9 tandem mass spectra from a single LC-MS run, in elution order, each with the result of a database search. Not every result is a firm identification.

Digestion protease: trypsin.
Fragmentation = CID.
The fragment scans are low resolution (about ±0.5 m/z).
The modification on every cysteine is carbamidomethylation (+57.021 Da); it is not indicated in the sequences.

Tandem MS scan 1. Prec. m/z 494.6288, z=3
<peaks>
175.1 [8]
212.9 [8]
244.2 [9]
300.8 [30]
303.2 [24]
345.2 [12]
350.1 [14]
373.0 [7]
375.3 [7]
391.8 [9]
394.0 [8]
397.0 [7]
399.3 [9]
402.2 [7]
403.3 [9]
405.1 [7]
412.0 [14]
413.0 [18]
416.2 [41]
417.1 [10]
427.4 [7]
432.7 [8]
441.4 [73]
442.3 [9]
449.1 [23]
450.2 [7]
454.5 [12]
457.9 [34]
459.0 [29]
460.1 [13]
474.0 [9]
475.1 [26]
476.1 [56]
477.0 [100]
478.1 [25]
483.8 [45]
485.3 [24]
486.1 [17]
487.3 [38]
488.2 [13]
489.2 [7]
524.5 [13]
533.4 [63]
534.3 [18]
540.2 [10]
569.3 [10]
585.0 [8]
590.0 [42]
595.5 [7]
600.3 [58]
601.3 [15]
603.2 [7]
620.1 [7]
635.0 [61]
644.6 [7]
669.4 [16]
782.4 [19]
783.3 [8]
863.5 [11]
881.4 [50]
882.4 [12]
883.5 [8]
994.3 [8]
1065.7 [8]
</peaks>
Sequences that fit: {"LVTPEELVLALQR selected as M+1": "confident"}
Share of listed intensity explained: 51%
Cleavages seen: 9 of 12
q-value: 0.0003
Peaks accounted for:
b(8)^2+	441.4
b(10)^2+	533.4
y(11)^2+	635.0
y(5)	600.3
b(8)	881.4
b(11)^2+	590.0
y(3)	416.2
y(4)	487.3
y(5)^2+	300.8
y(2)	303.2
b(7)	782.4
b(6)	669.4
y(5) iso1	601.3
y(6)^2+	350.1
y(4) iso1	488.2
b(10)-18^2+	524.5
b(8) iso1	882.4
b(8)-18	863.5
y(3) iso1	417.1
b(5)	540.2
y(3)-17	399.3
b(7)^2+	391.8
y(4)^2+	244.2
y(1)	175.1
b(7) iso1	783.3
b(10)	1065.7

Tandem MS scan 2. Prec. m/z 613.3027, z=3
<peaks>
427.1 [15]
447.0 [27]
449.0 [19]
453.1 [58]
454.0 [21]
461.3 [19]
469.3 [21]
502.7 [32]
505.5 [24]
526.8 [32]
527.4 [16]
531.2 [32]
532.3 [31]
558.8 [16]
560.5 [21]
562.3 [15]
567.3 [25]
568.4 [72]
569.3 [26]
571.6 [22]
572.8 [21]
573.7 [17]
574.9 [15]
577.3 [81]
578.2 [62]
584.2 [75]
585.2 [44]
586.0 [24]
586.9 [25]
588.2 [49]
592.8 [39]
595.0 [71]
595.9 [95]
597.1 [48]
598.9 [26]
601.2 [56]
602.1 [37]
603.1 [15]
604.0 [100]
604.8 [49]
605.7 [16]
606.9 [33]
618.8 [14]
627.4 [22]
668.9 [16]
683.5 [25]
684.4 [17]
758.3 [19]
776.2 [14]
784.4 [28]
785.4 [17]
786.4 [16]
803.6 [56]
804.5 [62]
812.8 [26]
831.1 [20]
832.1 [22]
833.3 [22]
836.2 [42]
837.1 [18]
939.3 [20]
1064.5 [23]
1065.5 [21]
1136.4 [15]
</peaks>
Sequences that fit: {"LVDMETSYLTVDFFR selected as M+2": "confident"}
Share of listed intensity explained: 28%
Cleavages seen: 8 of 14
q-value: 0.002
Peaks accounted for:
b(10)^2+	577.3
y(4)	584.2
b(10)-18^2+	568.4
b(5)	588.2
p-18^3+	606.9
y(8)^2+	531.2
b(9)^2+	526.8
y(6)	784.4
y(13)^2+	812.8
y(5)	683.5
y(4)-17	567.3
y(3)	469.3
b(8)	939.3
b(8)-18^2+	461.3
b(13)^2+ or b(7)-18	758.3
y(6) iso1	785.4
b(7)	776.2

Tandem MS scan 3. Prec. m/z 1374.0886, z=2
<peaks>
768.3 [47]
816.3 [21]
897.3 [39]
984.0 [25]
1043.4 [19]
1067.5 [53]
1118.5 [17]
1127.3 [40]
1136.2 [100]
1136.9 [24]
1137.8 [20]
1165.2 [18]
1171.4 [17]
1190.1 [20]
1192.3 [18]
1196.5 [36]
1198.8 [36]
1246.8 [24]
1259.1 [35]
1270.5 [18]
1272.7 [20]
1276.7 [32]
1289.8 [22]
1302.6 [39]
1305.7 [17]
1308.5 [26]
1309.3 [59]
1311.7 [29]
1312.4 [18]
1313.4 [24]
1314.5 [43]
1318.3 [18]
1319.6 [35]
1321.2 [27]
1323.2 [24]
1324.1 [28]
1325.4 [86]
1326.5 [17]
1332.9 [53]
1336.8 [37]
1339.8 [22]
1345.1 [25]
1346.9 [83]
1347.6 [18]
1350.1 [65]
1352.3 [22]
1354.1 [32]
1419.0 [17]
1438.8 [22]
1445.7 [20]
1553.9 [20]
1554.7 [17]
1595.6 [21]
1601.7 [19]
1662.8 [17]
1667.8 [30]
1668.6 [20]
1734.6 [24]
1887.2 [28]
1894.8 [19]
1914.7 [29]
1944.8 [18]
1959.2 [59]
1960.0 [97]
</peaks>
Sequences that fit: {"TESSAPIFNMDDIEEGIEGYEDER selected as M+1": "probable"}
Share of listed intensity explained: 23%
Cleavages seen: 10 of 23
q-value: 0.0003
Peaks accounted for:
y(19)^2+	1136.2
y(11)	1325.4
y(9)	1067.5
y(6)	768.3
y(7)	897.3
y(10)	1196.5
b(12)	1308.5
y(23)^2+	1323.2
y(14)	1668.6
y(11) iso1	1326.5
y(20)^2+	1171.4

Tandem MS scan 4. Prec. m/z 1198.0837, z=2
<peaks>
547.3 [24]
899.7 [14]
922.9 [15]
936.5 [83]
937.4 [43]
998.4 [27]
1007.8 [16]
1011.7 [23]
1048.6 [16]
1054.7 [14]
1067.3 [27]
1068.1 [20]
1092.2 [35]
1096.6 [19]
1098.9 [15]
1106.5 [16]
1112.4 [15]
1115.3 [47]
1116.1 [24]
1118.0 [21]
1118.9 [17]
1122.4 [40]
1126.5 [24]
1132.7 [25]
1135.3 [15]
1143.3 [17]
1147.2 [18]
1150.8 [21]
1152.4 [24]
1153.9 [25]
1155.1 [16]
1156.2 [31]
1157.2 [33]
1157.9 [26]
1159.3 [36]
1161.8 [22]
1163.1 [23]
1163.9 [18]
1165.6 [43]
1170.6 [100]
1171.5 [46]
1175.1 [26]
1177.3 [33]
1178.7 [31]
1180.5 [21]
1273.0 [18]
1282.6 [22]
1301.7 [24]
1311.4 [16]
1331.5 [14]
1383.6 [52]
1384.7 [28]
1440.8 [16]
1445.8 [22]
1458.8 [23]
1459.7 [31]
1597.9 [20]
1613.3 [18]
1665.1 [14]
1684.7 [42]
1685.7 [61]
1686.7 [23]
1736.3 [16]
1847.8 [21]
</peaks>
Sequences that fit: {"IVGVDLISDVTCDAPYEWVDK selected as M+1": "probable"}
Share of listed intensity explained: 26%
Cleavages seen: 8 of 20
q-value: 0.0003
Peaks accounted for:
y(7)	936.5
y(11)	1383.6
y(7) iso1	937.4
y(14)	1684.7
y(9)	1122.4
y(11) iso1	1384.7
y(4)	547.3
b(14)	1458.8
b(10)	1011.7
y(10)	1282.6
b(17)	1847.8
y(13)	1597.9
b(14)-18	1440.8
y(15)^2+	899.7

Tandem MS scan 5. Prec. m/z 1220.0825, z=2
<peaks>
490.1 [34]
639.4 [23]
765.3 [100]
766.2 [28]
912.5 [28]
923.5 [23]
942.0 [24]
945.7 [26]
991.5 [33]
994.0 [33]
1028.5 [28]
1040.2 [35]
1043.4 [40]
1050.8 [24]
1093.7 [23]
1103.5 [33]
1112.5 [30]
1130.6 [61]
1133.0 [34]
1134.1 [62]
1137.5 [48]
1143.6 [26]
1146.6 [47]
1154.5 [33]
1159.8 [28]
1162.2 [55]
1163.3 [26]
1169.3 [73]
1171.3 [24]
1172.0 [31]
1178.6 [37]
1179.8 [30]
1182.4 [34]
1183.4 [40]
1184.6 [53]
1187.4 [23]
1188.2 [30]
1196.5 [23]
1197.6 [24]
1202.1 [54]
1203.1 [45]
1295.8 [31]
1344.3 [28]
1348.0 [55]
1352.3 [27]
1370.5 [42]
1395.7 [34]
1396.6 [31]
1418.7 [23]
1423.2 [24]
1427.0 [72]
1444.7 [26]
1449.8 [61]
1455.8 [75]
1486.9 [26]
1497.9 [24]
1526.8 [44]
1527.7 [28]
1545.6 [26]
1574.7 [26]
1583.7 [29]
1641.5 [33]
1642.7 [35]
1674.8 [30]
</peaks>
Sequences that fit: {"GVDLDALLDMSTDDLVQM(+15.99)FPAR selected as M+1": "likely"}
Peaks accounted for:
y(6)	765.3
b(11)	1130.6
y(13)	1526.8
b(10)	1043.4
y(14) iso1	1642.7
y(12)	1395.7
y(14)	1641.5
y(12) iso1	1396.6
y(6) iso1	766.2
b(9)	912.5
y(13) iso1	1527.7
b(15)	1574.7

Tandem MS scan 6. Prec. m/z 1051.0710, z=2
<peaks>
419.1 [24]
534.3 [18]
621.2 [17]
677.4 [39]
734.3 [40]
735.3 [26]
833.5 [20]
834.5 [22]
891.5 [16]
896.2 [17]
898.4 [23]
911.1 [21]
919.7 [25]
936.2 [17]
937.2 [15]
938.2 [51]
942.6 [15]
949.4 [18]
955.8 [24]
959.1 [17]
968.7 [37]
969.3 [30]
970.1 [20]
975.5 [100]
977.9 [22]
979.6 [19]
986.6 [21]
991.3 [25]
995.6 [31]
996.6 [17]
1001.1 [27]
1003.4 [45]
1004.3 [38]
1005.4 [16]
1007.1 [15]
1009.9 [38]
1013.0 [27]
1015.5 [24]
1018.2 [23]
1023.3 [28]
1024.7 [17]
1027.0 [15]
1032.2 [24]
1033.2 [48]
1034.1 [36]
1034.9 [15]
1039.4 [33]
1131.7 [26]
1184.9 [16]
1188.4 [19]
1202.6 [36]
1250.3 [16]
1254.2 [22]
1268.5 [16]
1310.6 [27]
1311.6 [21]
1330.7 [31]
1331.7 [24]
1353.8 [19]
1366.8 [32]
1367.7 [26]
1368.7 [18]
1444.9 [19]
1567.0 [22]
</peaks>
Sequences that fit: {"EVDSLLLGAAQGLVLSDPFR selected as M+1": "confident"}
Share of listed intensity explained: 25%
Cleavages seen: 9 of 19
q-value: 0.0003
Peaks accounted for:
y(9)	1003.4
y(6)	734.3
y(11)	1202.6
b(14)	1366.8
y(13)	1330.7
b(10)	969.3
b(14) iso1	1367.7
y(10)	1131.7
y(13) iso1	1331.7
y(3)	419.1
b(9)	898.4
b(16)	1567.0
y(7)	833.5
y(4)	534.3
y(5)	621.2

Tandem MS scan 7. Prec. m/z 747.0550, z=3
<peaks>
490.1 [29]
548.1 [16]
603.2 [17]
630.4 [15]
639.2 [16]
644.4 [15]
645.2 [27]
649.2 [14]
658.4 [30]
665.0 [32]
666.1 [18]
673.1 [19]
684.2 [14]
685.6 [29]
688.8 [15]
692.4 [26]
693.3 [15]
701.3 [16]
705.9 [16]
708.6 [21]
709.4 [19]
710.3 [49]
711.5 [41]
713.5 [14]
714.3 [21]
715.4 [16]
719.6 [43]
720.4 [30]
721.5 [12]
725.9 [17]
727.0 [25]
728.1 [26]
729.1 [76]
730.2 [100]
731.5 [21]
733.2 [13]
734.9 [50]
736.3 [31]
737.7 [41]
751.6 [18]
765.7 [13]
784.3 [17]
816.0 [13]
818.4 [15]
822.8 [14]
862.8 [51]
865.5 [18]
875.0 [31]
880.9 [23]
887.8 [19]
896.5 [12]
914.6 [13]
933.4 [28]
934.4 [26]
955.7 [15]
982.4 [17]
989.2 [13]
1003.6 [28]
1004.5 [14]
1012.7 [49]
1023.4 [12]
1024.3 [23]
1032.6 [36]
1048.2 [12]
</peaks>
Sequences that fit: unknown

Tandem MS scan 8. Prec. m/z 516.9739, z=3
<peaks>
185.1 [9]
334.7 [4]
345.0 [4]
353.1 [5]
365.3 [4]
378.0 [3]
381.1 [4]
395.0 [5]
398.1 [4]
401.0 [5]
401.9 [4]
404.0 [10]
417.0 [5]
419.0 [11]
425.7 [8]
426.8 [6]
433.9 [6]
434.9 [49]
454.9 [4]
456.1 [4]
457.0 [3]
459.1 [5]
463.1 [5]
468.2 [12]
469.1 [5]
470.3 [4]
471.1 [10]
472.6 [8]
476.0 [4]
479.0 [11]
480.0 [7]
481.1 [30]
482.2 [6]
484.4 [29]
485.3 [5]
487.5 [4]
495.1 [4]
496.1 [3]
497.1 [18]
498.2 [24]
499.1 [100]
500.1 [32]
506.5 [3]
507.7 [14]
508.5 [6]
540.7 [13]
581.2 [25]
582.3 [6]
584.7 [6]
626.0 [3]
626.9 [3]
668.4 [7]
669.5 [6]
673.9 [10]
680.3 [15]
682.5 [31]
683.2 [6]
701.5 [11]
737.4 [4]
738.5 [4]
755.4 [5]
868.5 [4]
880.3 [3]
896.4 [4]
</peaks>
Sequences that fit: {"ALLADLASLVLSAYK selected as M+1": "confident"}
Share of listed intensity explained: 34%
Cleavages seen: 9 of 14
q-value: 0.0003
Peaks accounted for:
b(9)^2+	434.9
y(13)^2+	682.5
b(10)^2+	484.4
y(5)	581.2
y(6)	680.3
b(11)^2+	540.7
y(4)	468.2
b(14)^2+	701.5
b(2)	185.1
b(7)	668.4
y(5) iso1	582.3
b(8)	755.4
y(3)	381.1
b(9)	868.5
b(8)-18	737.4
y(12)^2+	626.0

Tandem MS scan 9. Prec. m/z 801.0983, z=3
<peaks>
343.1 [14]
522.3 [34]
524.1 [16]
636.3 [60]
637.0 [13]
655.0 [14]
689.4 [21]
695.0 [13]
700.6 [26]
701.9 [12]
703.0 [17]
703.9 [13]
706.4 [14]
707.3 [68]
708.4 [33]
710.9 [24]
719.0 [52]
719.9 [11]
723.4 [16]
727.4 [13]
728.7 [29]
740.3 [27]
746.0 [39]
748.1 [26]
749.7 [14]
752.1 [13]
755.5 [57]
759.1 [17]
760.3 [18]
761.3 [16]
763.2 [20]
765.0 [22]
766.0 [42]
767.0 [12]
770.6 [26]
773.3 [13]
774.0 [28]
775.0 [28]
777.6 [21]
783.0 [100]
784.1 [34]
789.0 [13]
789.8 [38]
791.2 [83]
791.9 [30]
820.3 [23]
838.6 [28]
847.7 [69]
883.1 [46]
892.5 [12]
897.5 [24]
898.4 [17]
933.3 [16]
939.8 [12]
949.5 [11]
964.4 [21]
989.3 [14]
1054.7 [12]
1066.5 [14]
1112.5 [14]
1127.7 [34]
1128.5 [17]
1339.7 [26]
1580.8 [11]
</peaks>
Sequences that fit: {"SGLSPQTLLDVLDLGAIANPMFK selected as M+1": "probable"}
Share of listed intensity explained: 39%
Cleavages seen: 11 of 22
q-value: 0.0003
Peaks accounted for:
b(16)^2+	791.2
b(17)^2+	847.7
y(6)	707.3
y(5)	636.3
b(15)^2+	755.5
b(18)^2+	883.1
y(4)	522.3
b(22)^2+	1127.7
y(6) iso1	708.4
b(17)-18^2+	838.6
b(13)	1339.7
b(9)	897.5
y(6)-18	689.4
b(9) iso1	898.4
y(21)^2+	1128.5
b(14)^2+	727.4
y(13)^2+	695.0
b(16)	1580.8